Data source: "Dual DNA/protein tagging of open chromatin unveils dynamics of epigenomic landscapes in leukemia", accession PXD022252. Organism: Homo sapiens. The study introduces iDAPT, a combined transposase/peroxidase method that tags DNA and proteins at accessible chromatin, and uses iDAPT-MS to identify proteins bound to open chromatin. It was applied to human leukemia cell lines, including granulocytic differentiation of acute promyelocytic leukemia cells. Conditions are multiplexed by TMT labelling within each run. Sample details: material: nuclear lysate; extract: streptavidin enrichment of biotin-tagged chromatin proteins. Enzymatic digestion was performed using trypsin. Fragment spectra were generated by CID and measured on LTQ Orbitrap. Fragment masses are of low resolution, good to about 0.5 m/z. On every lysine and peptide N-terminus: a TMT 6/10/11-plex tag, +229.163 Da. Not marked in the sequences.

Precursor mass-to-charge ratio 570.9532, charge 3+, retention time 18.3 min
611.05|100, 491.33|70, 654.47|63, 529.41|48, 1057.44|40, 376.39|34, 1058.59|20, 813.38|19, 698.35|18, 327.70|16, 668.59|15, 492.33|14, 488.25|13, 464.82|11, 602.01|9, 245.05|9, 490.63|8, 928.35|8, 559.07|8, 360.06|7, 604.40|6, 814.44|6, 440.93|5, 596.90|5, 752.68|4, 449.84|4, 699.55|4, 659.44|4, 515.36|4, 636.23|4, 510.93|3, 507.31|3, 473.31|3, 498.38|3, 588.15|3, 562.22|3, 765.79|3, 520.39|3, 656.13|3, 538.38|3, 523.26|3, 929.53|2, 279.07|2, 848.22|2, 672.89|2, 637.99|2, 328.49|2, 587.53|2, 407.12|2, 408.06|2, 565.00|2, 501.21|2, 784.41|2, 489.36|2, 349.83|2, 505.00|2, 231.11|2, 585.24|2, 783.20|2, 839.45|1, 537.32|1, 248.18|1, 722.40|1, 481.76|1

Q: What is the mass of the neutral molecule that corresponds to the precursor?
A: 1709.838 Da, where the mass equals 3 times (m/z − 1.00728).

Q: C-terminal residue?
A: K = lysine.

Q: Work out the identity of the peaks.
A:
- y3++, 327.70
- y1, 376.39
- y5++, 449.84
- b6++, 464.82
- y2-H2O, 473.31
- b2, 488.25
- b2 M+1, 489.36
- y2, 491.33
- y2 M+1, 492.33
- y6++, 507.31
- b7++, 529.41
- b3, 585.24
- b8-H2O++, 602.01
- b8++, 611.05
- y3, 654.47
- b9++, 668.59
- b4, 698.35
- b5, 813.38
- b5 M+1, 814.44
- b6, 928.35
- b6 M+1, 929.53
- b7, 1057.44
- b7 M+1, 1058.59

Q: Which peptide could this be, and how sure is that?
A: EEPLDDEYDK 99%

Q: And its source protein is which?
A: Zinc finger MYM-type protein 4 (ZMYM4, Q5VZL5), residues 251 to 260.

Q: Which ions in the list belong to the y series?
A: y1, y2, y3, y5 and y6.

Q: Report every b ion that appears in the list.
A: b2, b3, b4, b5, b6, b7, b8 and b9.

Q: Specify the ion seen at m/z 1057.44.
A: Peak at m/z 1057.44, assigned b7: the first 7 residues (EEPLDDE), charge 1+.